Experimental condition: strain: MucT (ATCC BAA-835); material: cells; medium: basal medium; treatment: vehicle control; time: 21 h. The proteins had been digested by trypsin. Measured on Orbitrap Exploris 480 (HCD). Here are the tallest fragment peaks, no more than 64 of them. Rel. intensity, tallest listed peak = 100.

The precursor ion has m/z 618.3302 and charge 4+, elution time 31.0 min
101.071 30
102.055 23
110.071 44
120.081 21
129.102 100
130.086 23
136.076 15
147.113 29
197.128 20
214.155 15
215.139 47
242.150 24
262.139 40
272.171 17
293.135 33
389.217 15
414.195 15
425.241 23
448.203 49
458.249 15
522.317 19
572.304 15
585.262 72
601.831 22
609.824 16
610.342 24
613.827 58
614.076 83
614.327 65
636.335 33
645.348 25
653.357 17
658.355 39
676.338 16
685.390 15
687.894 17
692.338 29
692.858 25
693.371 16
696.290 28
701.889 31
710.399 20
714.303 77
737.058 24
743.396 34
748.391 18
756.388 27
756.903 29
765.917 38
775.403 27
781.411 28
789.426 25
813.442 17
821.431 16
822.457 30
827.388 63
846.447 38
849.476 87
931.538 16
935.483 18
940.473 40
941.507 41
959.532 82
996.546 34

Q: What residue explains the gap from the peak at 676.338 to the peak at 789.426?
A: The peaks are 113.088 apart, matching leucine or isoleucine (L/I) with residue mass 113.084.

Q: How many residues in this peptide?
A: It contains 21 residues.

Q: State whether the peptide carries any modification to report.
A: No modification to report.

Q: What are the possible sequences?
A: EIYRNLGLKDSLQLLEHGEDK
Confidence: 0.99
Runners-up: n/a

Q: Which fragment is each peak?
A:
101.07  immonium Q
102.06  a1
110.07  immonium H
129.10  y1-18
130.09  y1-17
136.08  immonium Y
147.11  y1
214.16  internal LQ-28
215.14  a2
242.15  internal LQ
262.14  y2
293.14  y5^2
414.20  y7^2
448.20  y4
585.26  y5
601.83  b10^2
613.83  precursor-18^4
614.08  precursor-17^4
614.33  precursor-17^4 13C
636.34  b11-18^2
645.35  b11^2
676.34  b5
692.34  y12^2
693.37  b12-17^2
696.29  y6-18
701.89  b12^2
714.30  y6
737.06  b19^3
743.40  y19^3
756.39  y13^2
765.92  b13^2
775.40  b20^3
789.43  b6
822.46  b14^2
827.39  y7
846.45  b7
931.54  a8
940.47  y8
959.53  b8

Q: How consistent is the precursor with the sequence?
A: Using the theoretical m/z of 618.3289, one obtains an error of +2.2 ppm.